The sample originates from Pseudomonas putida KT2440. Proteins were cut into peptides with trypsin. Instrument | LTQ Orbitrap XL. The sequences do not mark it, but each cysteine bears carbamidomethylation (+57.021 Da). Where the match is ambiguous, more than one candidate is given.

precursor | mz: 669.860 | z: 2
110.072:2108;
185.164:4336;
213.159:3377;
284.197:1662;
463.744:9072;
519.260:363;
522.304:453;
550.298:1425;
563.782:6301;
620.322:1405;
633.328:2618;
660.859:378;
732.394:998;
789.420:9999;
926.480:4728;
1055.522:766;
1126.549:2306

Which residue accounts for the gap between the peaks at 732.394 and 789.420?
Gap 57.026: glycine (G), residue mass 57.021.

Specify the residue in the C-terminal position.
R = arginine.

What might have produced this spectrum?
VIAEHGVANATTR (near certain, 99%)

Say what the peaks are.
imm. H	110.07
a2	185.16
b2	213.16
b3	284.20
y9++	463.74
y10-H2O++	519.26
a5	522.30
b5	550.30
y11++	563.78
y12++	620.32
y6	633.33
precursor-H2O++	660.86
y7	732.39
y8	789.42
y9	926.48
y10	1055.52
y11	1126.55

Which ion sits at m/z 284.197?
The signal at m/z 284.197 is annotated b3: the first 3 residues (VIA), charge 1+.

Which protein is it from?
Transcriptional regulator, TetR family (PP_2806, Q88J43), residues 20 to 32.

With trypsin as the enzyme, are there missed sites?
None present.